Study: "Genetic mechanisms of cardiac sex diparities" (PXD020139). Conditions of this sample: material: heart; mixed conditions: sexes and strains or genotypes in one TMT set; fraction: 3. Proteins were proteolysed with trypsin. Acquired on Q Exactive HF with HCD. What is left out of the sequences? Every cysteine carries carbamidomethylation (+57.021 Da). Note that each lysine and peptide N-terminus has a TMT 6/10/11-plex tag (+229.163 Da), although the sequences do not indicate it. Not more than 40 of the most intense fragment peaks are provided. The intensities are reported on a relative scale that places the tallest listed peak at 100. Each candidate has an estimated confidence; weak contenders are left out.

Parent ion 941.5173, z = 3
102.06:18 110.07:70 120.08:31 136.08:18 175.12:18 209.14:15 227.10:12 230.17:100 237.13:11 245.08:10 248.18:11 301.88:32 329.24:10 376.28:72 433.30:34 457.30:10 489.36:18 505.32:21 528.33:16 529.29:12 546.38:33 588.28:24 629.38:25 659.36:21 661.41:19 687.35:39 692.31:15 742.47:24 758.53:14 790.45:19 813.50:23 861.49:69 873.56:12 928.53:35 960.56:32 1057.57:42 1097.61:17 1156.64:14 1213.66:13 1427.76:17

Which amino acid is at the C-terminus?
The residue is lysine (K).

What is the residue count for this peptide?
Residue count: 24.

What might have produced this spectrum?
VGAATLADEVGVDVAQHVAEDLGK 0.99

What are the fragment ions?
102.06 [imm(E)] | 110.07 [imm(H)] | 209.14 [internal HV-CO] | 230.17 [whole tag] | 237.13 [internal HV] | 245.08 [internal DE] | 329.24 [b1] | 376.28 [y1] | 433.30 [y2] | 457.30 [b3] | 528.33 [b4] | 546.38 [y3] | 629.38 [b5] | 661.41 [y4] | 742.47 [b6] | 790.45 [y5] | 813.50 [b7] | 861.49 [y6] | 928.53 [b8] | 960.56 [y7] | 1057.57 [b9] | 1097.61 [y8] | 1156.64 [b10] | 1213.66 [b11] | 1427.76 [b13]

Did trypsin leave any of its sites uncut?
Zero.

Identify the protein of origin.
Trifunctional enzyme subunit alpha, mitochondrial (Hadha, Q8BMS1), residues 582 to 605.

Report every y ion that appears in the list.
y1, y2, y3, y4, y5, y6, y7 and y8.

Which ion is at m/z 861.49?
The signal at m/z 861.49 corresponds to y6, namely the last 6 residues (AEDLGK), charge 1+.